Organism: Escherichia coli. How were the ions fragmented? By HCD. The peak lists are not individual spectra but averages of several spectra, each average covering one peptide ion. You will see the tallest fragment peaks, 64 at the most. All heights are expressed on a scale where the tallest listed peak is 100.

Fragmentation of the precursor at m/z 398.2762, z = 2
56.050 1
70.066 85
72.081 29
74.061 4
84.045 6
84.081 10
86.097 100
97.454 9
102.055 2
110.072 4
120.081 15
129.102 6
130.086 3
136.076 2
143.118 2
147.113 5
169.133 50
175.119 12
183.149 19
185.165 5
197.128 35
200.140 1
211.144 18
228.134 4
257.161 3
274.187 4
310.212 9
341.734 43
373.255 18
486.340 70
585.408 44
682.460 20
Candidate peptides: {"LPVLVVR": 0.99}
Mods: none
Protein match: Universal stress protein UP12 (uspG, P39177)
Residues: 136-142
Stretches of unproven order: none
Fragment ions:
56.050 1 unknown
70.066 85 immonium P
72.081 29 immonium V
74.061 4 unknown
84.045 6 unknown
84.081 10 unknown
86.097 100 immonium L/I
97.454 9 unknown
102.055 2 unknown
110.072 4 unknown
120.081 15 unknown
129.102 6 unknown
130.086 3 unknown
136.076 2 unknown
143.118 2 unknown
147.113 5 unknown
169.133 50 int(PV-CO)
175.119 12 y1
183.149 19 a2
185.165 5 unknown
197.128 35 int(PV)
200.140 1 unknown
211.144 18 b2
228.134 4 unknown
257.161 3 y2-NH3
274.187 4 y2
310.212 9 b3
341.734 43 y6++
373.255 18 y3
486.340 70 y4
585.408 44 y5
682.460 20 y6